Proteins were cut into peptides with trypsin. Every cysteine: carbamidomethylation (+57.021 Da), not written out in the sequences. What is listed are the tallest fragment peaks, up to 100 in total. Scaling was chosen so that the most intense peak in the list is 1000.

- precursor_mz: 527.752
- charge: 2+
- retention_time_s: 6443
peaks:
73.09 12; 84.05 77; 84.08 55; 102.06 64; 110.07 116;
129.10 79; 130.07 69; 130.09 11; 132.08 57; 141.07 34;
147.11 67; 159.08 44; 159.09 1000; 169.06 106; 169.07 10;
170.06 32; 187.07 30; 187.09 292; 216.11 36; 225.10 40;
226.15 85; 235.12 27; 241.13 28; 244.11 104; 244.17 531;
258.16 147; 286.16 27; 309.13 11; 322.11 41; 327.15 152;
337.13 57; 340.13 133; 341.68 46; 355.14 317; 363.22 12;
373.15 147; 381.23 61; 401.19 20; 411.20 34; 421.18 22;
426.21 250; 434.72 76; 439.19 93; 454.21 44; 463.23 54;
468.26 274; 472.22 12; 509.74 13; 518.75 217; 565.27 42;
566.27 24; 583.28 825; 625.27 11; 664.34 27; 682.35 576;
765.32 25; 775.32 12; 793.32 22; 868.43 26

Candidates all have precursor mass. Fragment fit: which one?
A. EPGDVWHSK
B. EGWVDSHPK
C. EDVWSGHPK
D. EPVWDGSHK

Pick B, EGWVDSHPK.

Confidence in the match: confident
Ions assigned: {"84.05": "Imm-E-H2O", "84.08": "Imm-K-NH3", "102.06": "a1", "110.07": "Imm-H", "129.10": "y1-H2O", "130.09": "y1-NH3", "147.11": "y1", "159.08": "a2", "159.09": "Imm-W", "169.06": "b2-H2O", "187.07": "b2", "216.11": "GW-CO internal", "225.10": "SH internal", "226.15": "y2-H2O", "235.12": "HP internal", "244.11": "GW internal", "244.17": "y2", "258.16": "WV-CO internal", "286.16": "WV internal", "322.11": "DSH-H2O internal", "340.13": "DSH internal", "341.68": "y6^2", "355.14": "b3-H2O", "363.22": "y3-H2O", "373.15": "b3", "381.23": "y3", "401.19": "WVD internal", "426.21": "y7-NH3^2", "434.72": "y7^2", "439.19": "VDSH internal", "454.21": "b4-H2O", "463.23": "y8^2", "468.26": "y4", "472.22": "b4", "518.75": "precursor-H2O^2", "565.27": "y5-H2O", "583.28": "y5", "664.34": "y6-H2O", "682.35": "y6", "793.32": "b7-H2O", "868.43": "y7"}